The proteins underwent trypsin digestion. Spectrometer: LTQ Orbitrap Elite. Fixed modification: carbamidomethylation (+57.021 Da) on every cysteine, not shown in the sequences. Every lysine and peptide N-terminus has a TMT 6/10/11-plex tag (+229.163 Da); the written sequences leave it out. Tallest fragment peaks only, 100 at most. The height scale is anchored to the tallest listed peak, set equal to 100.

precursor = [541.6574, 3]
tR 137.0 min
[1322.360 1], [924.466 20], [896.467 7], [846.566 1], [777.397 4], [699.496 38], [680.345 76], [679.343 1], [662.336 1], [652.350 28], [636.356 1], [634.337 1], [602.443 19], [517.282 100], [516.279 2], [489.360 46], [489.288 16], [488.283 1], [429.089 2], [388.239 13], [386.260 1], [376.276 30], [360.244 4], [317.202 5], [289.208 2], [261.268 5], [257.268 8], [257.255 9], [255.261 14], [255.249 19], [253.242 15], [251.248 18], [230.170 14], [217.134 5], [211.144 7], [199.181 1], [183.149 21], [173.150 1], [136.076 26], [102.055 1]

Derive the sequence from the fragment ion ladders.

Since the precursor at m/z 541.6574 has charge 3+, its neutral mass is 1621.950 Da.

y ladder, starting at 19.018 for water plus a proton, read from the C-terminus:
y1 376.276: +357.258 = K(+229.16)
y2 489.360: +113.084 = L/I
y3 602.443: +113.083 = L/I
y4 699.496: +97.053 = P
y5 846.566: +147.070 = F
From the final y ion to the whole peptide (MH+): 776.39 = an unresolved gap

Here is the b series, read from the N-terminus and starting from a proton (1.007):
b1 317.202: +316.195 = S with the terminal +229.16
b2 388.239: +71.037 = A
b3 517.282: +129.043 = E
b4 680.345: +163.063 = Y
b5 777.397: +97.052 = P
b6 924.466: +147.069 = F

Result: SAEYPFPIIK, 1621.949 Da (calculated). The masses do not tell L from I, so that choice is not read from the ladders.

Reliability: confident
Marked peaks:
b3 517.282
b4 680.345
y2 489.360
y4 699.496
y1 376.276
a4 652.350
imm Y 136.076
internal PI-28 183.149
b6 924.466
y3 602.443
a3 489.288
cleaved tag 230.170
b2 388.239
a6 896.467
internal PI 211.144
b1 317.202
b5 777.397
a2 360.244
a1 289.208
y5 846.566
b4-18 662.336
imm E 102.055